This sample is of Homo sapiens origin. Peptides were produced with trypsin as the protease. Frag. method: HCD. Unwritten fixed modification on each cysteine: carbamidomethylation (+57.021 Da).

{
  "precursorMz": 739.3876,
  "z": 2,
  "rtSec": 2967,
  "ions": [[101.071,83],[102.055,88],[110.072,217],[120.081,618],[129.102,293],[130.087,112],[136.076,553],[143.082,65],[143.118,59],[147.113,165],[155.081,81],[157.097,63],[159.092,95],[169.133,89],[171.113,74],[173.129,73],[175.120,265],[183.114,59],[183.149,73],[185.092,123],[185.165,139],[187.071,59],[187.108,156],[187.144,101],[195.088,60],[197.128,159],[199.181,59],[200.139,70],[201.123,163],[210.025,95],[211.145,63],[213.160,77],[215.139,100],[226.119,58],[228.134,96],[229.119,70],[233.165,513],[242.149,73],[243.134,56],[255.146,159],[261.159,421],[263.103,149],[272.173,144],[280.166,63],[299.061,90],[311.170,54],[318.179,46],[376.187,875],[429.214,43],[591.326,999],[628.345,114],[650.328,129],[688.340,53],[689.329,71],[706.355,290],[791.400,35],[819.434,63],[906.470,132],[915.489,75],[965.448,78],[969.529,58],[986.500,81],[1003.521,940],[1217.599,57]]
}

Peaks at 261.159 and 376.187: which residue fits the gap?
A gap of 115.028 fits aspartate (D), residue mass 115.027.

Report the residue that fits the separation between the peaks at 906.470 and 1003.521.
The distance between the peaks is 97.051, which fits the residue mass of proline (P), 97.053.

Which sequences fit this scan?
  LFDVPSLN[Deamidated]GVYPR	99%

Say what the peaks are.
immonium F at 120.081 | internal-GV-CO at 129.102 | immonium Y at 136.076 | internal-GV at 157.097 | internal-VP-CO at 169.133 | internal-SL-CO at 173.129 | y1+ at 175.120 | internal-SL-H2O at 183.114 | internal-PS at 185.092 | internal-VP at 197.128 | internal-SL at 201.123 | internal-LN[Deamidated] at 229.119 | a2+ at 233.165 | y2-NH3+ at 255.146 | b2+ at 261.159 | internal-FD at 263.103 | y2+ at 272.173 | b3+ at 376.187 | y5+ at 591.326 | y6-NH3+ at 689.329 | y6+ at 706.355 | y7+ at 819.434 | y8+ at 906.470 | y9-NH3+ at 986.500 | y9+ at 1003.521

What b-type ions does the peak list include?
b2 and b3.

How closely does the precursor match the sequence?
Error -0.4 ppm vs. calculated m/z 739.3879.

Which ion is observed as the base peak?
The ion y5+ accounts for m/z 591.326: the last 5 residues (GVYPR), charge 1+.